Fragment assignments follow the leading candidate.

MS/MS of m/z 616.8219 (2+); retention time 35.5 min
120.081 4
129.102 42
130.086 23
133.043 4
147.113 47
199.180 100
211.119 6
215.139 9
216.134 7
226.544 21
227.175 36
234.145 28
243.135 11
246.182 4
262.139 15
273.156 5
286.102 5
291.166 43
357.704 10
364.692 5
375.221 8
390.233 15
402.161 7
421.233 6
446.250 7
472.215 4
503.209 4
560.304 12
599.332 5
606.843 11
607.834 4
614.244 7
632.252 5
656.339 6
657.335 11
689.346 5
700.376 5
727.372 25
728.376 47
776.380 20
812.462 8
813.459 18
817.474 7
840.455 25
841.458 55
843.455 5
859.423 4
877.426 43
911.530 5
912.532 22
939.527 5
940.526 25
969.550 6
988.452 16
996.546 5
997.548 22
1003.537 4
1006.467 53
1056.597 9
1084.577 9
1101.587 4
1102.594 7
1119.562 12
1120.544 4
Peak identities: [(147.11, "y1"), (262.14, "y2"), (375.22, "y3"), (560.30, "y5"), (689.35, "y6"), (776.38, "y7"), (877.43, "y8"), (1006.47, "y9"), (1119.56, "y10"), (227.18, "b2"), (129.10, "y1-H2O"), (130.09, "y1-NH3"), (859.42, "y8-H2O"), (988.45, "y9-H2O"), (199.18, "a2"), (402.16, "internal SENA")]
Best hit: LLETSENAIDK
Posterior probability: 0.99
Runners-up: -
Modified residues: none; Calculated monoisotopic mass: 1231.6296 Da; Bonds covered: 9 of 10; From protein: Transcriptional regulator/sugar kinase (Ferpe_0410, H9UAK7); Taxon: Fervidobacterium pennivorans; Order not fixed by the main ion series: N7-A8

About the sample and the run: The sample originates from Fervidobacterium pennivorans DSM 9078. Sample conditions: strain: DSM 9078; genome: CP003260. Enzyme used for proteolysis: trypsin. Mass spectrometer used: Orbitrap Exploris 480.